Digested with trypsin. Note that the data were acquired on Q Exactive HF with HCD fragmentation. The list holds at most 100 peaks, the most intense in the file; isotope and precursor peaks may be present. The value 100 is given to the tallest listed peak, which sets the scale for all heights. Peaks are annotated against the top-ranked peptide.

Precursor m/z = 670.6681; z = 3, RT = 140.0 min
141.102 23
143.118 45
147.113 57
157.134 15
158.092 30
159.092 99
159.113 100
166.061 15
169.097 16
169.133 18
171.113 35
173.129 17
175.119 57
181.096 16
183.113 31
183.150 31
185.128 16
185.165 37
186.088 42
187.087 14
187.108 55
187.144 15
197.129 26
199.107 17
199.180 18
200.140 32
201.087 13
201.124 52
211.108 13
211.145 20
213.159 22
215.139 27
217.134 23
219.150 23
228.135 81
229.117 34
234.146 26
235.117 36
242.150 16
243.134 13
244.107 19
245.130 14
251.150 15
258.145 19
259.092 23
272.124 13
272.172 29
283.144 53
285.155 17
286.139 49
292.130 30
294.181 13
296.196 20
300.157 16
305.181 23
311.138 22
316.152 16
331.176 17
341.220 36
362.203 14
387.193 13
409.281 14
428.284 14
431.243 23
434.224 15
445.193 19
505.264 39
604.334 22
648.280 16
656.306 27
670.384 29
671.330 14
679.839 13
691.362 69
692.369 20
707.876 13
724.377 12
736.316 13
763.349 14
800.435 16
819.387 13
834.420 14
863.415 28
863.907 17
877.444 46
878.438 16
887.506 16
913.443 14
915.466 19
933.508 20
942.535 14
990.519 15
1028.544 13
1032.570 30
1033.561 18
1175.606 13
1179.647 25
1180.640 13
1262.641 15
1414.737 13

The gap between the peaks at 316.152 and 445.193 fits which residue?
The two peaks differ by 129.041; this matches glutamate (E), residue mass 129.043.

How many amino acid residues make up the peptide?
Peptide length = 18 residues.

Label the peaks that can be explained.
{"147.113": "y1 +K", "234.146": "y2 +S", "305.181": "y3 +A", "434.224": "y4 +E", "505.264": "y5 +A", "604.334": "y6 +V", "691.362": "y7 +S", "877.444": "y8 +W", "990.519": "y9 +L", "1175.606": "y11 +GQ", "187.108": "b2 +SV", "316.152": "b3 +E", "445.193": "b4 +E", "736.316": "b6 +YQ", "169.097": "b2-H2O", "159.113": "a2", "258.145": "internal SVA", "272.124": "internal AEA", "285.155": "internal QVG", "300.157": "internal VAE", "159.092": "immonium W", "692.369": "y7 M+1"}

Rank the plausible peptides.
SVEEYQVGQLWSVAEASK (confident)